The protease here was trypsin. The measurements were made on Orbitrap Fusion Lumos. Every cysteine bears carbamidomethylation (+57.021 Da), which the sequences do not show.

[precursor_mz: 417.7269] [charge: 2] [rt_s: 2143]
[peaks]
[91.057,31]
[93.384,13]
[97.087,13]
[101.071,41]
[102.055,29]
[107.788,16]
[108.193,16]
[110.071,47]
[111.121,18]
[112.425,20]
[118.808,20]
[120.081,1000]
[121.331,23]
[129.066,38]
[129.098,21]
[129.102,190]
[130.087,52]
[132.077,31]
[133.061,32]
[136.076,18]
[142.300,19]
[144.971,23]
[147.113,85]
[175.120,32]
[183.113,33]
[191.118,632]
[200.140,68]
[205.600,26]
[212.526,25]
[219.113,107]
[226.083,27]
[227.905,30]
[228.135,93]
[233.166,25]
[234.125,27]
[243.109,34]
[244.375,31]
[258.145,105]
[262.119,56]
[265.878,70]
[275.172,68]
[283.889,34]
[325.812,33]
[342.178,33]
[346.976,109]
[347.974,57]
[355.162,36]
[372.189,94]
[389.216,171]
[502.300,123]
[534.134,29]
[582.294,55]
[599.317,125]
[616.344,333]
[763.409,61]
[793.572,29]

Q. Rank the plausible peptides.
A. AFNLNQK
Confidence in the match: confident
Other possibilities: none found

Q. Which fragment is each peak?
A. y1 (147.113); y2 (275.172); y3 (389.216); y4 (502.300); y5 (616.344); y6 (763.409); b2 (219.113); y1-H2O (129.102); y1-NH3 (130.087); y2-NH3 (258.145); y3-NH3 (372.189); y5-NH3 (599.317); a2 (191.118); NL-CO internal (200.140); NL internal (228.135); FN-CO internal (234.125); NQ internal (243.109); FN internal (262.119); NLN internal (342.178); imm. Q (101.071); imm. F (120.081)

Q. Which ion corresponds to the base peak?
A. That peak, m/z 120.081, is imm. F: the immonium ion of phenylalanine.

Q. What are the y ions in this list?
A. y1, y2, y3, y4, y5 and y6.

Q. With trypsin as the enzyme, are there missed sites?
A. None were missed.

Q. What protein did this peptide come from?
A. RNA-binding protein, putative (PBANKA_0937200.2, A0A509AMJ8), residues 222 to 228 (other genes whose proteins hold it: 1).